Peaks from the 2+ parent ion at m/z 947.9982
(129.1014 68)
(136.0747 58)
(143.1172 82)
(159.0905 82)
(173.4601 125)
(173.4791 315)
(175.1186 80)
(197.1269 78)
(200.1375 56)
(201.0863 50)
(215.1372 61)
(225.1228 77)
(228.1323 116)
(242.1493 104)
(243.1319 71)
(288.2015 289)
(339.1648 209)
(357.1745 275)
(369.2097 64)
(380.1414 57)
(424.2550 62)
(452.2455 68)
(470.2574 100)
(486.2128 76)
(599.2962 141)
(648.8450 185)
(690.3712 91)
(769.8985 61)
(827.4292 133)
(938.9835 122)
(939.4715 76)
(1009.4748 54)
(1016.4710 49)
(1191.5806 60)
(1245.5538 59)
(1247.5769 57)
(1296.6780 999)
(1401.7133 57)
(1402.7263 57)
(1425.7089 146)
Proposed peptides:
1. ELNLEPSATLHSLSDLR - 0.99
Modifications: none; Molecular formula: C81H135N23O29; Monoisotopic mass: 1893.9796 Da; Precursor error: +1.2 ppm; Intensity explained: 68%
Fragment matches: {"y1": 175.1186, "int. LN-CO": 200.1375, "a2": 215.1372, "b2-H2O": 225.1228, "int. LN": 228.1323, "b2": 243.1319, "y2": 288.2015, "b3-H2O": 339.1648, "b3": 357.1745, "b4-H2O": 452.2455, "b4": 470.2574, "b5": 599.2962, "y12²⁺": 648.8450, "y6": 690.3712, "y14²⁺": 769.8985, "y7": 827.4292, "p-H2O²⁺": 938.9835, "p-NH3²⁺": 939.4715, "y12": 1296.6780, "y13": 1425.7089}

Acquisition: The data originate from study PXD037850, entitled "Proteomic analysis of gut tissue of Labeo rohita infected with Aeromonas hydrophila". The analysed material came from Labeo rohita. Conditions of this sample: material: intestine tissue; treatment: vehicle (PBS injection); time: 48 hours post infection. The proteins had been digested by trypsin. Instrument and fragmentation method: Orbitrap Fusion, HCD.